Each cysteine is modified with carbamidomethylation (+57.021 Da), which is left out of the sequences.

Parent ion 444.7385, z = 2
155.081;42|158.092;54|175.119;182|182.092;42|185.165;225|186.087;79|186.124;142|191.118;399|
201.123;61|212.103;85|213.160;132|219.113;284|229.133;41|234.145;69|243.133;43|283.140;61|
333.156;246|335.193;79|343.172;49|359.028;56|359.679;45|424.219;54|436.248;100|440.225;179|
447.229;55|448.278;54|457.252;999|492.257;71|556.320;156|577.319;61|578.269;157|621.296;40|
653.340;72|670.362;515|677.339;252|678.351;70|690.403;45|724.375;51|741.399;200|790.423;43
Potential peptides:
1. FANVPNAR [99%]
Modifications: none; Molecular formula: C39H61N13O11; Calculated monoisotopic mass: 887.4613 Da; From protein: Methyltransferase-like protein (SPO3260, Q5LNE5); Measured neutral mass: 887.462 Da
Ions assigned:
155.081;42 <?>|158.092;54 <y1-NH3>|175.119;182 <y1>|182.092;42 <?>|185.165;225 <?>|186.087;79 <int(AN)>|186.124;142 <?>|191.118;399 <a2>|
201.123;61 <?>|212.103;85 <int(PN)>|213.160;132 <?>|219.113;284 <b2>|229.133;41 <y4 2+>|234.145;69 <?>|243.133;43 <?>|283.140;61 <int(PNA)>|
333.156;246 <b3>|335.193;79 <?>|343.172;49 <y3-NH3>|359.028;56 <?>|359.679;45 <?>|424.219;54 <?>|436.248;100 <?>|440.225;179 <y4-NH3>|
447.229;55 <?>|448.278;54 <?>|457.252;999 <y4>|492.257;71 <?>|556.320;156 <y5>|577.319;61 <?>|578.269;157 <?>|621.296;40 <?>|
653.340;72 <y6-NH3>|670.362;515 <y6>|677.339;252 <?>|678.351;70 <?>|690.403;45 <?>|724.375;51 <y7-NH3>|741.399;200 <y7>|790.423;43 <?>
Another precursor seems to contribute: VLVMQSGR (2+), giving b2 213.160, y4 447.229, y5 578.269, y6 677.339, y7 790.423

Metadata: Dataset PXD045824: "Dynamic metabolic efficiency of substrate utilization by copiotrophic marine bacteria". Organisms in this study: Alteromonas macleodii and Ruegeria pomeroyi DSS-3. Experimental condition: strain: DSS-3; material: cells; medium: glucose + acetate. Protein digestion was performed with trypsin. Instrument for these spectra: Orbitrap Fusion.